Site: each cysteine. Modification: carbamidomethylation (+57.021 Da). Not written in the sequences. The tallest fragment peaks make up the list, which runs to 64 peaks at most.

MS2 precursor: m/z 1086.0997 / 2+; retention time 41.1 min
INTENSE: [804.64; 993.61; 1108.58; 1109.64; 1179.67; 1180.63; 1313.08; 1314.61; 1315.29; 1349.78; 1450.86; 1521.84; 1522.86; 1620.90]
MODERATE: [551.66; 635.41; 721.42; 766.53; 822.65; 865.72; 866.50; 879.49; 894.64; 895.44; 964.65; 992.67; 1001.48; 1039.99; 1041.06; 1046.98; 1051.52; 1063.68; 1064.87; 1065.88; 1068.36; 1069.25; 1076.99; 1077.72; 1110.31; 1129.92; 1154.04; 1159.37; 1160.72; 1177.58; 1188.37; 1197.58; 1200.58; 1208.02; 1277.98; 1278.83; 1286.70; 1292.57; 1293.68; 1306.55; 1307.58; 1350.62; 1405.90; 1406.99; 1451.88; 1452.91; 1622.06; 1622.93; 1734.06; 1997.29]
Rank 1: VAGPLIVATGLADVQMFDVVR
Probability correct: 0.99
Theoretical neutral mass: 2170.1820 Da; Mass error: +1.3 ppm; Cleavages seen: 14 of 20
What each peak is: 635.41 [y5] | 721.42 [b8] | 766.53 [y6] | 804.64 [b9-H2O] | 822.65 [b9] | 879.49 [b10] | 894.64 [y7] | 895.44 [y7 isotope] | 964.65 [a11] | 992.67 [b11] | 993.61 [y8] | 1001.48 [y19++] | 1063.68 [b12] | 1064.87 [b12 isotope] | 1076.99 [parent-H2O++] | 1108.58 [y9] | 1109.64 [y9 isotope] | 1160.72 [b13-H2O] | 1179.67 [y10] | 1180.63 [y10 isotope] | 1277.98 [b14] | 1349.78 [y12] | 1350.62 [y12 isotope] | 1405.90 [b15] | 1406.99 [b15 isotope] | 1450.86 [y13] | 1451.88 [y13 isotope] | 1521.84 [y14] | 1522.86 [y14 isotope] | 1620.90 [y15] | 1622.06 [y15 isotope] | 1734.06 [y16] | 1997.29 [b20]

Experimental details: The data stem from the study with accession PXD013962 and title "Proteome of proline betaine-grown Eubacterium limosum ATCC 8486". Organism(s): Eubacterium limosum. Sample conditions: strain: ATCC 8486; material: cells; medium: defined medium with 50 mM proline betaine; treatment: growth substrate proline betaine. Protein cleavage by trypsin. Acquired on Orbitrap Fusion. Low-resolution MS/MS; allow 0.5 m/z on fragment masses.